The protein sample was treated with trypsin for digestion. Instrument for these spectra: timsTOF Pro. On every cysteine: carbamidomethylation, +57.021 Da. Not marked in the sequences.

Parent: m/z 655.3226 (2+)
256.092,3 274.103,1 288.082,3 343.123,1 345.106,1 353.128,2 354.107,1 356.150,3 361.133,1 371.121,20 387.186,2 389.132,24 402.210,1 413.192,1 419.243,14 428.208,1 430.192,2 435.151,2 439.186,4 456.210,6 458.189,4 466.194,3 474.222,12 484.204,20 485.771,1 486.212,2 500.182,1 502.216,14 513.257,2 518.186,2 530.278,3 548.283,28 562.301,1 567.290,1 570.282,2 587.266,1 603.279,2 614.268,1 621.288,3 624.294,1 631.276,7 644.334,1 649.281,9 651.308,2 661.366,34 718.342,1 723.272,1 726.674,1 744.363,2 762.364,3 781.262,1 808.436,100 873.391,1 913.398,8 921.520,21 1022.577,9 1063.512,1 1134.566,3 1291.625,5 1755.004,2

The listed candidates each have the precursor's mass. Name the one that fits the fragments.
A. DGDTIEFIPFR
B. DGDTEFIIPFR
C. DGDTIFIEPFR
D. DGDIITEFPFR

(C)

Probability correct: 99%
Fragment annotation: 419.243 y3 | 548.283 y4 | 661.366 y5 | 808.436 y6 | 921.520 y7 | 1022.577 y8 | 288.082 b3 | 389.132 b4 | 502.216 b5 | 649.281 b6 | 762.364 b7 | 402.210 y3-NH3 | 530.278 y4-H2O | 644.334 y5-NH3 | 371.121 b4-H2O | 484.204 b5-H2O | 631.276 b6-H2O | 744.363 b7-H2O | 873.391 b8-H2O | 361.133 a4 | 474.222 a5 | 621.288 a6 | 256.092 internal GDT-H2O | 274.103 internal GDT | 387.186 internal GDTI